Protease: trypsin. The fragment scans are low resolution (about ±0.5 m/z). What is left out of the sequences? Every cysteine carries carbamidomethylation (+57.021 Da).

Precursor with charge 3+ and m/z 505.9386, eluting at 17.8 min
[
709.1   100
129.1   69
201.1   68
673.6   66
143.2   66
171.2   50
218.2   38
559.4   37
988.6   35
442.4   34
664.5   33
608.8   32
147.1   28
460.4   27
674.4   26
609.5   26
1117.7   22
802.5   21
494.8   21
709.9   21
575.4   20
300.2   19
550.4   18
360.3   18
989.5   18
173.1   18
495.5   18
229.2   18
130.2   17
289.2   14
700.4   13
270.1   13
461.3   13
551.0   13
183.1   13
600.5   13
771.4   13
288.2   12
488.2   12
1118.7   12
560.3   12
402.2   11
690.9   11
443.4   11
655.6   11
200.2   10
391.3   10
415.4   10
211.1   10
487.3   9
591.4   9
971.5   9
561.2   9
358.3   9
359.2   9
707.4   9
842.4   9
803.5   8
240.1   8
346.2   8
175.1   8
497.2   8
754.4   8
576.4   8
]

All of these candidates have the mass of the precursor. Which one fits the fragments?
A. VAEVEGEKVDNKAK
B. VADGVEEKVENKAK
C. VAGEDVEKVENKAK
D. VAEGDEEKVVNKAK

Selected: A, VAEVEGEKVDNKAK. b and y ions with a match: 19 for A, 9 for B, 8 for C and 10 for D.

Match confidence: very high, 99%
Fragment matches: 129.1 y1-18 | 143.2 a2 | 147.1 y1 | 171.2 b2 | 200.2 y2-18 or b4^2+ | 201.1 y2-17 | 218.2 y2 | 288.2 y5^2+ | 300.2 b3 | 346.2 y3 | 442.4 y4-18 | 443.4 y4-18 M+1 | 460.4 y4 | 494.8 y9^2+ | 559.4 y10^2+ | 575.4 y5 | 576.4 y5 M+1 | 608.8 y11^2+ | 664.5 y12-18^2+ | 673.6 y12^2+ | 674.4 y6 | 709.1 y13^2+ | 802.5 y7 | 803.5 y7 M+1 | 842.4 b8 | 988.6 y9 | 989.5 y9 M+1 | 1117.7 y10 | 1118.7 y10 M+1